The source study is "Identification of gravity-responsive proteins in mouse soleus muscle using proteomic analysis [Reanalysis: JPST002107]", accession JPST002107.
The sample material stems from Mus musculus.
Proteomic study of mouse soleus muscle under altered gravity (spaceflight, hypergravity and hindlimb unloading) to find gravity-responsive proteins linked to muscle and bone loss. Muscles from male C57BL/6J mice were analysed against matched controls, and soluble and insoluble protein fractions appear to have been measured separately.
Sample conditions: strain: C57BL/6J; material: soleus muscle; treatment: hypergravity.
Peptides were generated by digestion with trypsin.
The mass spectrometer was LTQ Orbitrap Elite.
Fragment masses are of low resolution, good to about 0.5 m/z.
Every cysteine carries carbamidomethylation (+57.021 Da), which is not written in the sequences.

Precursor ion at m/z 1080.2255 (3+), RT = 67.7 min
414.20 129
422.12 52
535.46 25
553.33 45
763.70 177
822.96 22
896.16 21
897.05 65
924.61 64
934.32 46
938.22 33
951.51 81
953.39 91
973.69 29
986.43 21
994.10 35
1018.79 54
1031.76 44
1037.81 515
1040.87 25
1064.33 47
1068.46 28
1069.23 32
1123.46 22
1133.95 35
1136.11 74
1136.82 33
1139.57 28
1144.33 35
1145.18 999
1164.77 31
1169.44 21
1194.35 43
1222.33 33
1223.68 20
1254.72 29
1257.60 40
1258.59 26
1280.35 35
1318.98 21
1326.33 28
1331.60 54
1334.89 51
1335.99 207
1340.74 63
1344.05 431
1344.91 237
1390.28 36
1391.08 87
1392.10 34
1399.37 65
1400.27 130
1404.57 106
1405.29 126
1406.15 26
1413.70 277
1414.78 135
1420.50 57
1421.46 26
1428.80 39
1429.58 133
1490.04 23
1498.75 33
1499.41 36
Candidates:
* EGPVGLP[Oxidation]GIDGRP[Oxidation]GPIGPAGPRGEAGNIGFP[Oxidation]GPK: 0.35
* other: 0.65
Precursor neutral mass: 3237.655 Da
Explained peaks:
ion	m/z
y4	414.20
b5-H2O	422.12
b6	553.33
y24+++	763.70
b10	951.51
y20++ or b21-H2O++	953.39
y22++	1037.81
b23++	1069.23
b12	1164.77
b27++	1254.72
y28++	1344.05
y29-H2O++	1391.08
y29++	1400.27
b30-H2O++ or b30-NH3++	1404.57
b15-H2O or b30++	1413.70
y30++	1428.80